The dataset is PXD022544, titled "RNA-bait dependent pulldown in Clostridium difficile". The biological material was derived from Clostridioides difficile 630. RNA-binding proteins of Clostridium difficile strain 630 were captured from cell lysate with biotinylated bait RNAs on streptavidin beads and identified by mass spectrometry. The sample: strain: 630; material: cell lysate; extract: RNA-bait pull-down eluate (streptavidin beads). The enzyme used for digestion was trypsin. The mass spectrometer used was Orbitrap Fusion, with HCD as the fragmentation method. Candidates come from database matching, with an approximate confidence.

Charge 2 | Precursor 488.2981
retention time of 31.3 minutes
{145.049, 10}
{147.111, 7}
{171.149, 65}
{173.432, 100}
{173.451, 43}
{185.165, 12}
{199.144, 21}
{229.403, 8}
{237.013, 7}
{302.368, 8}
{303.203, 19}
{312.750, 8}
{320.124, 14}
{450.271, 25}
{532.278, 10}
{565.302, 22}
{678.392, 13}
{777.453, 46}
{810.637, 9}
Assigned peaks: y1 = 147.11, a2 = 171.15, b2 = 199.14, y3 = 303.20, int DFG = 320.12, y4 = 450.27, y5 = 565.30, y6 = 678.39, y7 = 777.45
Suggested sequence: VVVIDFGVK
Certainty: 99%
Modifications: none
Molecular formula: C47H78N10O12
Calculated monoisotopic mass: 974.5801 Da
Share of listed intensity explained: 52%
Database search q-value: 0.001
Observed mass: 974.582 Da
Order taken from the database: G7-V8